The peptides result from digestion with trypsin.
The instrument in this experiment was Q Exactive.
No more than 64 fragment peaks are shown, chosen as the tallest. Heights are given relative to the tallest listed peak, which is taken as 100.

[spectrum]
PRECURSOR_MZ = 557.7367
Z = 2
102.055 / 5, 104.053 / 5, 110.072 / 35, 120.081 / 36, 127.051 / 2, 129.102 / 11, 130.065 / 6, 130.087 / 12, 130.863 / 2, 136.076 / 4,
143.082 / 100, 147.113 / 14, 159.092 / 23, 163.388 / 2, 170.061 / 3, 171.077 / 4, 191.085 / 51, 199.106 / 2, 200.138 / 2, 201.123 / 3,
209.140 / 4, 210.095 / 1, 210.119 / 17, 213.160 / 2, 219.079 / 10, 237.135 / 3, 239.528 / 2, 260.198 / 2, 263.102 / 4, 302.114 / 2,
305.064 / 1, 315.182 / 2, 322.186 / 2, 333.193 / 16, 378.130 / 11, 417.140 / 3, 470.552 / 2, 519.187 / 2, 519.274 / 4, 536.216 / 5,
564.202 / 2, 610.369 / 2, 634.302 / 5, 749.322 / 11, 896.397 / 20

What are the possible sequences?
SMFDDWWK, 99%

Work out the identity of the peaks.
147.113: y(1)
333.193: y(2)
519.274: y(3)
634.302: y(4)
749.322: y(5)
896.397: y(6)
219.079: b(2)
129.102: y(1)-H2O
130.087: y(1)-NH3
315.182: y(2)-H2O
191.085: a(2)
263.102: internal-FD
302.114: internal-DW
378.130: internal-FDD
417.140: internal-DDW
104.053: imm. M
120.081: imm. F
159.092: imm. W

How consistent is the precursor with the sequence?
Against the calculated m/z of 557.7368, the error is -0.1 ppm.

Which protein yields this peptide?
NH(3)-dependent NAD(+) synthetase (nadE, P08164), residues 265 to 272.

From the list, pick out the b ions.
b2.